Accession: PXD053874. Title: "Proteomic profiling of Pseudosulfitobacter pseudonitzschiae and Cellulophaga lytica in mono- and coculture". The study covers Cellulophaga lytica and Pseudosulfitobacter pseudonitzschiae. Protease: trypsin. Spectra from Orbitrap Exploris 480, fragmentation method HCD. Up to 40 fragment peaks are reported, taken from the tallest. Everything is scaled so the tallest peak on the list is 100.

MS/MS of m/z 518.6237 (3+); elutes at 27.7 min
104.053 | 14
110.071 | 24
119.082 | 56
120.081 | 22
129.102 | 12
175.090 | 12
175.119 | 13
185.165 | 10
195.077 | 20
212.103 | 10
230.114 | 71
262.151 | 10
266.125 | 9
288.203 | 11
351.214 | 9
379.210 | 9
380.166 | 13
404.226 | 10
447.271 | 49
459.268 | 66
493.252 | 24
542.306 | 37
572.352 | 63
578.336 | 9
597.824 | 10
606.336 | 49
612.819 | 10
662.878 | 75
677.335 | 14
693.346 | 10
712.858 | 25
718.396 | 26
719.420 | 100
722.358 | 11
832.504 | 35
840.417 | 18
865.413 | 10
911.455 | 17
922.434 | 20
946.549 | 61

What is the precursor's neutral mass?
The value is 1552.849 Da, the product of (m/z − 1.00728) and 3.

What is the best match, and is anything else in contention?
TQIGAHNIFLGQVR
ID confidence: confident, 99%
Close rivals: none close

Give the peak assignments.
{"y1 +R": 175.119, "y4 +GQV": 459.268, "y5 +L": 572.352, "y6 +F": 719.420, "y7 +I": 832.504, "y8 +N": 946.549, "y9^2 +H": 542.306, "y11^2 +GA": 606.336, "y12^2 +I": 662.878, "b2 +TQ": 230.114, "b7": 722.358, "y11-NH3^2": 597.824, "y13-NH3^2": 718.396, "b2-H2O": 212.103, "GAH internal": 266.125, "IGAH internal": 379.210, "GAHN internal": 380.166, "immonium H": 110.071, "immonium F": 120.081}

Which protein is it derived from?
Molybdopterin synthase catalytic subunit (Celly_1577, F0R9R9, Cellulophaga lytica), residues 31 to 44.

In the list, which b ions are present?
b2 and b7.

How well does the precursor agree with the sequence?
The mass error is +1.2 ppm, as the calculated m/z is 518.6231.

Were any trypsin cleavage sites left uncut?
It has none.